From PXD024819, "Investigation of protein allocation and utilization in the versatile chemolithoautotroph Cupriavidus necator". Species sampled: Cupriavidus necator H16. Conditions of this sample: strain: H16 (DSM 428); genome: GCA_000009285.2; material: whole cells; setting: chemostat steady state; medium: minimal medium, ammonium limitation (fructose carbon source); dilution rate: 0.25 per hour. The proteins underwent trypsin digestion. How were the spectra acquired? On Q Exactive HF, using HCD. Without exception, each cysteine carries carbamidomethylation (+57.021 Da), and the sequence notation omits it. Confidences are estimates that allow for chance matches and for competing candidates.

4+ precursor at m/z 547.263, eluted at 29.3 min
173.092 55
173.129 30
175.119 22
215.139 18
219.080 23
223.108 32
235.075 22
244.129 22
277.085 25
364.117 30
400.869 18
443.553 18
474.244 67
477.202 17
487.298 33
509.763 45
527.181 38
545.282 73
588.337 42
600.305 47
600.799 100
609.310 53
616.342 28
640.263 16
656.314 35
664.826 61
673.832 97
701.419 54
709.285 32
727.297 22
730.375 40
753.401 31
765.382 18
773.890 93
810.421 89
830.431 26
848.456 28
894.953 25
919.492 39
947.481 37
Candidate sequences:
* YSM[+15.9949]EISLEQAAHGHEAQIR - near certain, 99%
Modifications: oxidation on M3
Calculated monoisotopic mass: 2185.0222 Da
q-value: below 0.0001
Protein match: Chaperone protein DnaJ (dnaJ, Q0K758)
Species: Cupriavidus necator
Order not fixed by the main ion series: Y1-M3, A16-I18
Ions assigned:
y1 175.119
a2 223.108
internal SM[+15.9949] 235.075
internal M[+15.9949]E 277.085
internal SM[+15.9949]E 364.117
y8^2 474.244
internal SM[+15.9949]EI 477.202
y4 487.298
y9^2 509.763
b4 527.181
y10^2 545.282
y11-H2O^2 600.305
y11-NH3^2 600.799
y11^2 609.310
y5 616.342
b5 640.263
y12-H2O^2 664.826
y12^2 673.832
b6-H2O 709.285
b6 727.297
y13^2 730.375
y6 753.401
y14-NH3^2 765.382
y14^2 773.890
y7 810.421
y15^2 830.431
y16^2 894.953
y8 947.481
Another precursor seems to contribute: TAAM[+15.9949]LAEQLK, charge 2, m/z 546.29; its peaks: b2 173.092, b3 244.129, y5 588.337, y6 701.419, y7 848.456, y8 919.492